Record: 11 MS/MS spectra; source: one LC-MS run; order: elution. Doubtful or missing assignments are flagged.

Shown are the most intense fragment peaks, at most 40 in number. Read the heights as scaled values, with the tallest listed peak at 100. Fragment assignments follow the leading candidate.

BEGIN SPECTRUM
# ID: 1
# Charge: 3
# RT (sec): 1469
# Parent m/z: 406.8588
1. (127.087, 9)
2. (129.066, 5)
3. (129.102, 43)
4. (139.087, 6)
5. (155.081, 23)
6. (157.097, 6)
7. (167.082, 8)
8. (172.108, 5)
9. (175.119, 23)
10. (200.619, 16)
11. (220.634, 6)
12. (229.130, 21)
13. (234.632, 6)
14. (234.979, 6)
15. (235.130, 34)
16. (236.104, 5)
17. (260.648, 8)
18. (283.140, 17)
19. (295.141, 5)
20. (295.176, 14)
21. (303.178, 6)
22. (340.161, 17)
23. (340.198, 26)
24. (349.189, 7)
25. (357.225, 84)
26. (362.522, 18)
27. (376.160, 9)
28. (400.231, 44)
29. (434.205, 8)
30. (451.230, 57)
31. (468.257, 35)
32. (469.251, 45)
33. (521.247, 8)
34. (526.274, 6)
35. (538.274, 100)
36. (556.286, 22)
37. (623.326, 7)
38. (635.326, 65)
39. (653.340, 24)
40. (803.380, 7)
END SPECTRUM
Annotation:
175.119 y1
303.178 y2
400.231 y3
200.619 y3++
376.160 y6++
340.198 b4
468.257 b5
234.632 b5++
469.251 y4-H3PO4
235.130 y4-H3PO4++
556.286 y5-H3PO4
653.340 y6-H3PO4
451.230 b5-NH3
127.087 internal-GP-CO
155.081 internal-GP
283.140 internal-PGQ
340.161 internal-GPGQ
Sequence: KGPGQPSS(ph)PQR, probability 0.99

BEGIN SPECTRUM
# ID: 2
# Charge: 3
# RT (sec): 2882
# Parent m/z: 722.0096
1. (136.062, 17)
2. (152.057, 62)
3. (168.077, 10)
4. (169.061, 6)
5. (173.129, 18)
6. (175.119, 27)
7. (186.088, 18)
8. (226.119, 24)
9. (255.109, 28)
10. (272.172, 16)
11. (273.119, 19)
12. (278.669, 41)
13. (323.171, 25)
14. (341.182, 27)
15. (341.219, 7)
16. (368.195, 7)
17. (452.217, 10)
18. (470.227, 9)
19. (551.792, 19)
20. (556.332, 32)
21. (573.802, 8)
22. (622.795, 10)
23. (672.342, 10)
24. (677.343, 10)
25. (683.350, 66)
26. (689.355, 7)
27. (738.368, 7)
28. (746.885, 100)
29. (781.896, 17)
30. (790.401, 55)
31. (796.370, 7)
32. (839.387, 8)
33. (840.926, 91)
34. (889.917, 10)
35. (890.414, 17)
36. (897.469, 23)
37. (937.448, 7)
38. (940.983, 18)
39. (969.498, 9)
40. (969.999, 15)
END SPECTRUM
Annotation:
175.119 y1
556.332 y4
278.669 y4++
839.387 y14++
889.917 y15++
186.088 b2
273.119 b3
746.885 y13-H3PO4++
790.401 y14-H3PO4++
840.926 y15-H3PO4++
897.469 y16-H3PO4++
937.448 y16-H2O++
940.983 y17-H3PO4++
969.498 y18-H3PO4++
168.077 b2-H2O
169.061 b2-NH3
255.109 b3-H2O
368.195 b4-H2O
470.227 b5-NH3
689.355 prec-H3PO4+++
226.119 internal-PQ
890.414 y15++ M+1
969.999 y18-H3PO4++ M+1
Sequence: QGSITSPQANEQSVT(ph)PQRR, probability 0.60 or QGSITSPQANEQS(ph)VTPQRR, probability 0.25

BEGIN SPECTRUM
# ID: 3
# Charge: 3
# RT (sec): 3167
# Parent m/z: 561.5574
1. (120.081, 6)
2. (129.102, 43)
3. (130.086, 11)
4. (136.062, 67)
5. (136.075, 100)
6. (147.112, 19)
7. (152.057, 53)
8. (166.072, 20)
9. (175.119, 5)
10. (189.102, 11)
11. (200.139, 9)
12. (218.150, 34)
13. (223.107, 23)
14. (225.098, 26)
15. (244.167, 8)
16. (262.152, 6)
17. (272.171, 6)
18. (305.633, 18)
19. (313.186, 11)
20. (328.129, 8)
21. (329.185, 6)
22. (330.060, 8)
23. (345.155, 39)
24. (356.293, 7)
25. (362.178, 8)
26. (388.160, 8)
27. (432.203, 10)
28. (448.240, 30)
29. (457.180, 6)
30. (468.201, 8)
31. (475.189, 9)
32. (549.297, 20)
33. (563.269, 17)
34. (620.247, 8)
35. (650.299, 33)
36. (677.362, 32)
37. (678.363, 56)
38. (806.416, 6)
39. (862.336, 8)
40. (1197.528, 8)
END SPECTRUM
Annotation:
147.112 y1
218.150 y2
448.240 y4
563.269 y5
650.299 y6
388.160 b3
475.189 b4
129.102 y1-H2O
130.086 y1-NH3
200.139 y2-H2O
329.185 y3-H2O
1197.528 y11-H3PO4
457.180 b4-H2O
620.247 b5-H2O
468.201 b8-H3PO4++
223.107 a2
136.075 immonium Y
Sequence: YSHSYLS(ph)DSDTEAK, probability 0.90 or YSHS(ph)YLSDSDTEAK, probability 0.10

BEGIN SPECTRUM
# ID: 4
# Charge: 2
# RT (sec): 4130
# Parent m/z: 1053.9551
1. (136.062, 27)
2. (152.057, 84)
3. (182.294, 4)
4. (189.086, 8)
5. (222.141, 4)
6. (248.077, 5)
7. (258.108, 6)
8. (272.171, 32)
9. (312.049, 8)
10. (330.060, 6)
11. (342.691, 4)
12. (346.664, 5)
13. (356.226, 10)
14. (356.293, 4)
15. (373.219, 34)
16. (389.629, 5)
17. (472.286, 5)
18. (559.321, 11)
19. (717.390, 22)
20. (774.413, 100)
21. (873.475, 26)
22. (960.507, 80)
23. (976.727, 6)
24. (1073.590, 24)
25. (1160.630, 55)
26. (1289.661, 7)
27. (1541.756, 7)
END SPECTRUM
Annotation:
272.171 y2
373.219 y3
472.286 y4
559.321 y5
717.390 y7
774.413 y8
873.475 y9
960.507 y10
1073.590 y11
1160.630 y12
1289.661 y13
189.086 b2
258.108 b3-H2O
Sequence: TSSTC(cam)S(ph)NESLSVGGTSVTPR, probability 0.40 or TSS(ph)TC(cam)SNESLSVGGTSVTPR, probability 0.35 or TSST(ph)C(cam)SNESLSVGGTSVTPR, probability 0.15

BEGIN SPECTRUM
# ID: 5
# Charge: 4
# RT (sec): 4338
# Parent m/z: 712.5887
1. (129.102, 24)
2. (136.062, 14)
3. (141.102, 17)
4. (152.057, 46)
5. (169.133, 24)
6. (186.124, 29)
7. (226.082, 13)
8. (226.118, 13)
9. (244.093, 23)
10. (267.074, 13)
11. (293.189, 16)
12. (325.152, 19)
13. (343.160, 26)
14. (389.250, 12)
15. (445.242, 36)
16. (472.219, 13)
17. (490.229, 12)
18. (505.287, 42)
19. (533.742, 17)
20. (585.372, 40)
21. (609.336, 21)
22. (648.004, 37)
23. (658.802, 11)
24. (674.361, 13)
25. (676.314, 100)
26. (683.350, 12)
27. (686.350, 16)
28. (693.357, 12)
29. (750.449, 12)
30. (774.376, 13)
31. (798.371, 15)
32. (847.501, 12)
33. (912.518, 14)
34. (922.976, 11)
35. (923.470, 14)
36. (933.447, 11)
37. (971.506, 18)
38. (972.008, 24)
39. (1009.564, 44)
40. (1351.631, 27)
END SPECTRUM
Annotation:
389.250 y3
585.372 y5
293.189 y5++
912.518 y8
1009.564 y9
505.287 y9++
244.093 b2
343.160 b3
186.124 y3-H2O++
922.976 y18-H3PO4++
971.506 y19-H3PO4++
1351.631 y25-NH3++
226.082 b2-H2O
325.152 b3-H2O
609.336 b6-H2O
923.470 y18-H3PO4++ M+1
972.008 y19-H3PO4++ M+1
Sequence: QDVVGKT(ph)PPSTTVGSHS(ph)PPETPVLTR, probability 0.35 or QDVVGKT(ph)PPSTT(ph)VGSHSPPETPVLTR, probability 0.15 or QDVVGKT(ph)PPSTTVGS(ph)HSPPETPVLTR, probability 0.15 or QDVVGKT(ph)PPS(ph)TTVGSHSPPETPVLTR, probability 0.15

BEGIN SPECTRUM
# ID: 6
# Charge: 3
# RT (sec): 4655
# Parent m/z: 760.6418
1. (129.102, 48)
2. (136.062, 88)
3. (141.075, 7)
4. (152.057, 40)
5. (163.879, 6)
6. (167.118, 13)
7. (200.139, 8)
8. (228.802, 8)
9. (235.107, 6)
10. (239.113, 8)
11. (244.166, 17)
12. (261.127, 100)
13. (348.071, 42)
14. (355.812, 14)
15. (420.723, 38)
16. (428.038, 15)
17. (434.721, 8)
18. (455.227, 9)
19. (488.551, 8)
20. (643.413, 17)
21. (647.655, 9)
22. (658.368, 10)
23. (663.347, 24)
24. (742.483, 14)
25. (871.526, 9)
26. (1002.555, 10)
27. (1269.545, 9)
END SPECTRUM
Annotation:
244.166 y2
643.413 y6
742.483 y7
871.526 y8
129.102 y1-H2O
Sequence: SGS(ph)PS(ph)DNSGAEEMEVSLAKPK, probability 0.25 or SGS(ph)PSDNS(ph)GAEEMEVSLAKPK, probability 0.20 or S(ph)GS(ph)PSDNSGAEEMEVSLAKPK, probability 0.20 or SGSPS(ph)DNS(ph)GAEEMEVSLAKPK, probability 0.10

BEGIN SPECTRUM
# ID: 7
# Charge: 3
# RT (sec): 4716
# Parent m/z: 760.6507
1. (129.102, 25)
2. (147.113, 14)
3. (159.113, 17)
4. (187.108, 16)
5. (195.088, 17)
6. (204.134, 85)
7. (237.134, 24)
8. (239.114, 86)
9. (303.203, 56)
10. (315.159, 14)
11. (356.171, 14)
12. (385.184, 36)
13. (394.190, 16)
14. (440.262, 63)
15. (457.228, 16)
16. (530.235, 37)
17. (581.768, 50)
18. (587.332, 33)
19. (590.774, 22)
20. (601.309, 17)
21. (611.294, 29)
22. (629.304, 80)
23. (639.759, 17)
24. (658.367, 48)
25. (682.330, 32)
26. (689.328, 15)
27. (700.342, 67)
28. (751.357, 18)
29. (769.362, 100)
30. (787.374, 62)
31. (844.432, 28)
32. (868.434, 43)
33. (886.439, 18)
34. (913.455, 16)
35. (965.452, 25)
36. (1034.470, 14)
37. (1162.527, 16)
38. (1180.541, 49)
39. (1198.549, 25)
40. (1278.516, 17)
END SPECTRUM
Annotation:
147.113 y1
204.134 y2
303.203 y3
440.262 y4
587.332 y5
658.367 y6
844.432 y8
239.114 b2
530.235 b5
629.304 b6
315.159 b6++
700.342 b7
787.374 b8
394.190 b8++
886.439 b9
129.102 y1-H2O
187.108 y2-NH3
913.455 y9-H3PO4
457.228 y9-H3PO4++
611.294 b6-H2O
682.330 b7-H2O
769.362 b8-H2O
385.184 b8-H2O++
868.434 b9-H2O
601.309 a6
237.134 internal-HV
356.171 internal-AFH
Sequence: HTFSGVASVESS(ph)S(ph)GEAFHVGK, probability 0.50 or HTFSGVASVES(ph)SS(ph)GEAFHVGK, probability 0.45

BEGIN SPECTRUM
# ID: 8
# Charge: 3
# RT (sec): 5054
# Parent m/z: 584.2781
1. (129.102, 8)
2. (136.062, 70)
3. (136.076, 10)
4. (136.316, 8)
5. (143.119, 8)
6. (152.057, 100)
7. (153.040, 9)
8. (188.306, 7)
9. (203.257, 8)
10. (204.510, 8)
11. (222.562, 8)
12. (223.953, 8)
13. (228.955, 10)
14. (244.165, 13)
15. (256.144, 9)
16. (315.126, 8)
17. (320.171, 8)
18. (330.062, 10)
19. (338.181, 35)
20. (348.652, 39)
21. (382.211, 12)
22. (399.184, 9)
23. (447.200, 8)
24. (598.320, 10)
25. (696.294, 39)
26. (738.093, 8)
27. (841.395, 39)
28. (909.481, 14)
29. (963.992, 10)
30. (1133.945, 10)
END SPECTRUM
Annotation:
244.165 y2
696.294 y6
348.652 y6++
338.181 b3
841.395 b7
129.102 y1-H2O
598.320 y6-H3PO4
447.200 y8-NH3++
320.171 b3-H2O
136.076 immonium Y
Sequence: SLHPWYGITPTSS(ph)PK, probability 0.65 or SLHPWYGITPTS(ph)SPK, probability 0.15 or SLHPWYGITPT(ph)SSPK, probability 0.10

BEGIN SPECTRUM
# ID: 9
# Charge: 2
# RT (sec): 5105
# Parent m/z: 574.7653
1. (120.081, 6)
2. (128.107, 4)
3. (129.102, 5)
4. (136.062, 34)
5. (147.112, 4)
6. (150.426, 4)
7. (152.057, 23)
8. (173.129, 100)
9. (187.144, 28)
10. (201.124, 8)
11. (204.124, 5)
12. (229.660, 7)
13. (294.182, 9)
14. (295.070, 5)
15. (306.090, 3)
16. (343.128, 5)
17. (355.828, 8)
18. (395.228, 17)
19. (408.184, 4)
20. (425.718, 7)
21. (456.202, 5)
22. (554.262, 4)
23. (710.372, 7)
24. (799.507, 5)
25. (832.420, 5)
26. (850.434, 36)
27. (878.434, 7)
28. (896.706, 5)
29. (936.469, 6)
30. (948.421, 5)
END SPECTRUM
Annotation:
147.112 y1
294.182 y2
395.228 y3
710.372 y6
948.421 y8
201.124 b2
129.102 y1-H2O
850.434 y8-H3PO4
425.718 y8-H3PO4++
173.129 a2
120.081 immonium F
Sequence: SIS(ph)ASDLTFK, probability 0.90 or SISAS(ph)DLTFK, probability 0.05

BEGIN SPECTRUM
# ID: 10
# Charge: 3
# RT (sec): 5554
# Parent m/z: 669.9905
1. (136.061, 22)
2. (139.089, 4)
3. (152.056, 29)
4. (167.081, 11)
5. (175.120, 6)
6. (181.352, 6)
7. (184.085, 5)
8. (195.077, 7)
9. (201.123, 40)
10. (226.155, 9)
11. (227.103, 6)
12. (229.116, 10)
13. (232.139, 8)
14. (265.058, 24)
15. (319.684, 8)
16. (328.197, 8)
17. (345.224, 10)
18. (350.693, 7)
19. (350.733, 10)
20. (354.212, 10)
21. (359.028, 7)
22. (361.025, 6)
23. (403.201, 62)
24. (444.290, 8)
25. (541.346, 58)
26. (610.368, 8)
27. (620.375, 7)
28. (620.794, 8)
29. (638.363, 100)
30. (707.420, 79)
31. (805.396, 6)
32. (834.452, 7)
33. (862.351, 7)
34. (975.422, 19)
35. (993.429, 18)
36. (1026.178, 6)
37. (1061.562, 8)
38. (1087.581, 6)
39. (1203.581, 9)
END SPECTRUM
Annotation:
175.120 y1
232.139 y2
345.224 y3
444.290 y4
541.346 y5
805.396 y7
403.201 y7++
229.116 b2
993.429 b9
1203.581 b11
328.197 y3-NH3
610.368 y6-H3PO4
707.420 y7-H3PO4
354.212 y7-H3PO4++
975.422 b9-H2O
201.123 a2
226.155 internal-PK
265.058 internal-S(ph)P
620.375 internal-PKPSPI
Sequence: DLSTS(ph)PKPSPIPS(ph)PVLGR, probability 0.55 or DLS(ph)TSPKPSPIPS(ph)PVLGR, probability 0.20 or DLST(ph)SPKPSPIPS(ph)PVLGR, probability 0.15 or DLSTSPKPS(ph)PIPS(ph)PVLGR, probability 0.05

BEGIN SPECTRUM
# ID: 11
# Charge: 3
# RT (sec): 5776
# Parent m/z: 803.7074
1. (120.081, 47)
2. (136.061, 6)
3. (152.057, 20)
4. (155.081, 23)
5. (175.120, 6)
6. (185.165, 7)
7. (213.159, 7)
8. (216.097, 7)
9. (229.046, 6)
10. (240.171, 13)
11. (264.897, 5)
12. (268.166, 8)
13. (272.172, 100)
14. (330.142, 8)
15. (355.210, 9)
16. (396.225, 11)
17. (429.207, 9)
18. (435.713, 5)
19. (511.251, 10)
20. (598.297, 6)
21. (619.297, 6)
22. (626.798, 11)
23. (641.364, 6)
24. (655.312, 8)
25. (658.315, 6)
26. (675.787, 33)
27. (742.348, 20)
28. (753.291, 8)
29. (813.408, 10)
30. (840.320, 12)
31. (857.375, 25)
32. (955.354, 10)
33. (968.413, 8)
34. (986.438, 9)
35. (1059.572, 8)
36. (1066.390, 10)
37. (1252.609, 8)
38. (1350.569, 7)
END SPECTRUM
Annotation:
175.120 y1
272.172 y2
753.291 y6
840.320 y7
955.354 y8
1350.569 y12
675.787 y12++
213.159 b2
641.364 b6
813.408 b8
355.210 y3-H3PO4
598.297 y5-H3PO4
655.312 y6-H3PO4
742.348 y7-H3PO4
857.375 y8-H3PO4
1066.390 y9-NH3
1252.609 y12-H3PO4
626.798 y12-H3PO4++
185.165 a2
155.081 internal-PG
216.097 internal-SQ
268.166 internal-PGI
330.142 internal-SQN
396.225 internal-PGIQ
429.207 internal-VSQN
511.251 internal-PGIQD
120.081 immonium F
Sequence: IVSQNVGDVFPGIQDSGQDT(ph)PR, probability 0.99

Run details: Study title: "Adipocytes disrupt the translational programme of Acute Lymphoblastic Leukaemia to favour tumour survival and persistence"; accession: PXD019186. The biological material was derived from Homo sapiens. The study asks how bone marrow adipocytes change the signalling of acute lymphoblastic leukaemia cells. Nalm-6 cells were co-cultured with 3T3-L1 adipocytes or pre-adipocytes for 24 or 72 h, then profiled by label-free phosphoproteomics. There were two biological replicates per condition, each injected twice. The sample was digested using trypsin. MS/MS on Q Exactive, fragmentation by HCD.